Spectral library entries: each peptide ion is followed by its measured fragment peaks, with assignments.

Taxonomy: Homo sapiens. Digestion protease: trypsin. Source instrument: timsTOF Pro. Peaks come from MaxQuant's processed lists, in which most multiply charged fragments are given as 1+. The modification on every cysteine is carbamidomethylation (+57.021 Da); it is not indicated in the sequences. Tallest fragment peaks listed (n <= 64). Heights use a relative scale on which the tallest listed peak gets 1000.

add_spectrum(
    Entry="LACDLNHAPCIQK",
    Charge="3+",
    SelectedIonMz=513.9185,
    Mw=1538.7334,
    peak_list=[(257.161,249,"y2-H2O+"),(275.172,112,"y2+"),(309.098,61),(312.618,156),(327.700,117),(347.098,32),(364.124,92),(369.224,187),(370.180,109),(388.255,44,"y3+"),(391.218,81),(398.691,135),(408.235,116),(430.721,105),(441.127,84),(459.229,104),(477.131,111),(481.270,109),(496.698,168),(500.233,115),(504.200,147),(518.719,111),(532.264,123,"y9-NH3++"),(542.231,145),(547.214,235),(573.255,94),(578.803,116),(585.266,119),(594.240,96),(595.155,93),(609.356,95),(624.219,149),(640.260,114),(641.248,78),(645.344,951,"y5+"),(647.333,225),(695.304,117),(699.356,138,"y6-NH3+"),(705.314,203,"y12-NH3++"),(708.210,98),(711.290,590),(713.292,189),(717.382,293),(743.419,142),(756.347,98),(767.294,34),(782.326,79),(783.717,27),(789.379,123),(802.459,271),(854.443,50),(856.434,422),(859.253,72),(874.422,68),(896.403,121),(924.349,40),(967.484,48,"y8+"),(1080.552,626,"y9+"),(1138.472,76),(1196.597,493),(1338.609,672,"y11-NH3+"),(1355.625,1000,"y11+"),(1426.655,601,"y12+"),(1430.738,100)]
)
How sure: 0.99

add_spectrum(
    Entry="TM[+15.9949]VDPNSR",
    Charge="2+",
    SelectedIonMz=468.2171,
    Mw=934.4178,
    peak_list=[(219.113,28),(244.143,28,"y2-H2O+"),(247.113,38),(249.088,73,"b2+"),(257.143,34),(331.105,15),(358.188,39),(376.196,57,"y3+"),(395.205,43),(399.194,43),(404.227,31),(417.176,25),(419.197,13),(439.200,23),(456.228,49),(460.237,35),(473.246,1000,"y4+"),(476.119,12),(515.217,25),(528.239,41),(532.253,12),(553.277,71),(554.253,13),(564.265,19),(572.251,29),(588.272,231,"y5+"),(589.675,14),(594.313,23),(596.260,30),(616.278,17),(642.263,47),(645.332,62),(669.330,93,"y6-H2O+"),(681.310,68),(687.338,588,"y6+"),(692.363,83),(693.366,189),(694.357,35),(697.332,44),(698.330,49),(736.390,43),(741.383,34),(777.401,43),(779.369,97),(806.458,101),(807.449,63),(808.056,10),(809.096,14),(818.418,27),(834.375,32,"y7+"),(836.411,39),(861.362,22),(876.436,29),(934.481,187),(934.530,223)]
)
How sure: 0.99